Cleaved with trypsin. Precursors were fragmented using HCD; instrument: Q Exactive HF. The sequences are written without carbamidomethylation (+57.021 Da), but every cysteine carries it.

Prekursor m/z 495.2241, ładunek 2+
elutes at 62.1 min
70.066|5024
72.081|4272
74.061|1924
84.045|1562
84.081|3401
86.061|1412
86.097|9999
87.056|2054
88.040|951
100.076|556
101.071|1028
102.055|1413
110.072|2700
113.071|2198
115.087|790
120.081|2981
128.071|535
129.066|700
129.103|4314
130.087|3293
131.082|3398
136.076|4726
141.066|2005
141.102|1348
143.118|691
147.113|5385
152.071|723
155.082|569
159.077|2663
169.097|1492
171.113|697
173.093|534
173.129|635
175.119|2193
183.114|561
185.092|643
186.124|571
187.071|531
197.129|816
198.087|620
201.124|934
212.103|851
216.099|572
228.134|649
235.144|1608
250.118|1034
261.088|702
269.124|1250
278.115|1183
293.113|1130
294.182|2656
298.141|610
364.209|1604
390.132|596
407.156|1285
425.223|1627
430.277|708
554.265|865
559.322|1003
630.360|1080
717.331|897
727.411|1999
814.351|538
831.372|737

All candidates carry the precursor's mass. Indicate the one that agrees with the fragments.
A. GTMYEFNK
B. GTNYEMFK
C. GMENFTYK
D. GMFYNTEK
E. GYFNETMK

Option B. Matched b and y ion counts: 3 for A, 7 for B, 1 for C, 1 for D and 1 for E.

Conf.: 0.99
Interpreted peaks: 74.061 = imm T, 84.045 = imm E-H2O, 84.081 = imm K-NH3, 87.056 = imm N, 102.055 = imm E, 120.081 = imm F, 129.103 = y1-H2O, 130.087 = y1-NH3, 131.082 = a2, 136.076 = imm Y, 141.066 = b2-H2O, 147.113 = y1, 159.077 = b2, 269.124 = y4-NH3++, 294.182 = y2, 407.156 = internal NYE, 425.223 = y3, 554.265 = y4, 717.331 = y5, 814.351 = y6-NH3, 831.372 = y6